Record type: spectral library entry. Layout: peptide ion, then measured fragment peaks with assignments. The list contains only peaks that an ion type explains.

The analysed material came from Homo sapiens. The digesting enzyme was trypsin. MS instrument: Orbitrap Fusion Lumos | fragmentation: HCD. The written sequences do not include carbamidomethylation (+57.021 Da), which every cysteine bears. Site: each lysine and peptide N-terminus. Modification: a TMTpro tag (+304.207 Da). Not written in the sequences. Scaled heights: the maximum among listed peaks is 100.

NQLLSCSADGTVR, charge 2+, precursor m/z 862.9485
- pic 175.119 / 18 y1
- pic 305.214 / 14 whole tag
- pic 419.257 / 33 b1
- pic 432.256 / 100 y4
- pic 547.316 / 22 b2
- pic 660.400 / 19 b3
- pic 773.484 / 17 b4
- pic 952.414 / 12 y9
- pic 1065.500 / 9 y10
- pic 1293.643 / 11 b9
Certainty: confident

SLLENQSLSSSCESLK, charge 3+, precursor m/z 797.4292
- pic 243.108 / 7 int(NQ)
- pic 290.080 / 5 int(CE)
- pic 305.214 / 9 whole tag
- pic 392.246 / 8 b1
- pic 451.319 / 100 y1
- pic 505.330 / 23 b2
- pic 564.403 / 33 y2
- pic 618.414 / 46 b3
- pic 651.435 / 51 y3
- pic 747.456 / 56 b4
- pic 762.467 / 6 y4-H2O
- pic 780.477 / 24 y4
- pic 861.499 / 24 b5
- pic 940.508 / 22 y5
- pic 989.557 / 24 b6
- pic 1027.540 / 20 y6
- pic 1058.579 / 21 b7-H2O
- pic 1076.589 / 19 b7
- pic 1114.572 / 16 y7
- pic 1171.663 / 9 b8-H2O
- pic 1189.673 / 15 b8
- pic 1201.604 / 23 y8
- pic 1276.705 / 10 b9
Certainty: confident

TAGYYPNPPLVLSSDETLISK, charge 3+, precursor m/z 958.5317
- pic 136.075 / 6 immonium Y
- pic 212.102 / 12 int(PN)
- pic 305.214 / 7 whole tag
- pic 308.196 / 17 int(PPL)
- pic 406.262 / 7 b1
- pic 407.264 / 25 int(PPLV)
- pic 451.319 / 44 y1
- pic 520.348 / 12 int(PPLVL)
- pic 534.320 / 7 b3
- pic 538.351 / 77 y2
- pic 651.435 / 47 y3
- pic 669.388 / 7 a4
- pic 697.383 / 33 b4
- pic 764.519 / 16 y4
- pic 832.451 / 12 a5
- pic 860.446 / 94 b5
- pic 865.566 / 10 y5
- pic 902.024 / 13 y14++
- pic 902.526 / 16 y14++ 13C
- pic 994.609 / 5 y6
- pic 1043.546 / 8 a7
- pic 1071.541 / 100 b7
- pic 1196.666 / 7 y8
- pic 1283.698 / 16 y9
- pic 1477.801 / 6 b11
Certainty: confident